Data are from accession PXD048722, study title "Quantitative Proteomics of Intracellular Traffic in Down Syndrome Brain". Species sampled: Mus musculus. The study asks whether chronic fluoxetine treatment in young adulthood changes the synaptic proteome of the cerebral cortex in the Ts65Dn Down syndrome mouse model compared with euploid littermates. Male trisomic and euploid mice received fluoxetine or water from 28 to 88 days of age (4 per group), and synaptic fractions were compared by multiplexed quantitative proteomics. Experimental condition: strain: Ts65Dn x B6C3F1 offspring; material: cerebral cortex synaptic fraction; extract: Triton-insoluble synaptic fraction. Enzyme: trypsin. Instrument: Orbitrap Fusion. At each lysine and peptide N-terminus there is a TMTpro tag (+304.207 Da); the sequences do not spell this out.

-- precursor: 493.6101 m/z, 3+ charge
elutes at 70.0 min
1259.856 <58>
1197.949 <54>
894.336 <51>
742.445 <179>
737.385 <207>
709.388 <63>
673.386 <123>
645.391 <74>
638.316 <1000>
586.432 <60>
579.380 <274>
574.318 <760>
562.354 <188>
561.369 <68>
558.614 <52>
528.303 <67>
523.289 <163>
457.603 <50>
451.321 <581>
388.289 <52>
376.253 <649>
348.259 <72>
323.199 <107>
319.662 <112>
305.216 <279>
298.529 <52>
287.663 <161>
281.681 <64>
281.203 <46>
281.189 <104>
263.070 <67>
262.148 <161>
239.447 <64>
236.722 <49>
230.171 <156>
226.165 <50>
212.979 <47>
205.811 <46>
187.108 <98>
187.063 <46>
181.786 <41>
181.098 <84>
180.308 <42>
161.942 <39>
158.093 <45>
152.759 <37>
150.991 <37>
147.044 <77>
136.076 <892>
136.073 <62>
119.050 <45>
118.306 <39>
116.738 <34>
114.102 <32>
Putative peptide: AM[Oxidation]DVYQK - 0.99
Mods: oxidation on M2
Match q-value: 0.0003
Protein's organism: Mus musculus
Order not fixed by the main ion series: none
Peak annotations: 638.32: b3; 136.08: Y immonium; 574.32: b3-CH4SO; 376.25: b1; 451.32: y1; 305.22: tag ion; 579.38: y2; 737.39: b4; 562.35: y2-NH3; 742.45: y3; 523.29: b2; 673.39: b4-CH4SO; 348.26: a1; 561.37: y2-H2O; 263.07: internal-M[Oxidation]D; 281.68: y2-NH3++; 709.39: a4; 226.17: y1++